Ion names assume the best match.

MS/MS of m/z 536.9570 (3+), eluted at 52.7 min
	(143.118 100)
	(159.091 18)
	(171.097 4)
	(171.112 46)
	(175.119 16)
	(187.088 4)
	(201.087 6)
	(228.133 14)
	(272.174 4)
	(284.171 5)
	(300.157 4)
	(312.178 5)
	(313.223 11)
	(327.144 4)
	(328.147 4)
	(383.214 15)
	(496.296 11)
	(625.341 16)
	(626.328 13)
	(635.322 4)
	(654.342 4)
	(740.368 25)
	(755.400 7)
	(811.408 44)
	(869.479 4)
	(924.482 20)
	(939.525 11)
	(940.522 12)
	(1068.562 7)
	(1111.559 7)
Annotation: a2 (143.118) | immonium W (159.091) | b2 (171.112) | y1 (175.119) | b3 (228.133) | y2 (312.178) | y3 (383.214) | y4 (496.296) | y5 (625.341) | y6 (740.368) | y7 (811.408) | b9 (869.479) | y8 (924.482)
Proposed peptide: LGGIGTWLADEIAHR, high, 99%
Molecular formula: C72H113N21O21
Error: +4.5 ppm
Cleavages seen: 10 of 14
Source protein: Pyrophosphate--fructose 6-phosphate 1-phosphotransferase (pfp, Q9AGC0)
Protein positions: 245-259
Likely co-fragmented peptide: GIEAAVEAITEQLHK (3+), giving y2 (284.171) | b3 (300.157) | y6 (755.400) | y8 (939.525) | y9 (1068.562)

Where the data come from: The analysed material came from Amycolatopsis mediterranei S699. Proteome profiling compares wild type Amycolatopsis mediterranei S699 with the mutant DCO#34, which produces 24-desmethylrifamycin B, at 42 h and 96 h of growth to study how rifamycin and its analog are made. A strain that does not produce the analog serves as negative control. The sample: material: cells. The proteins were cleaved with trypsin. Analysis was carried out on Q Exactive.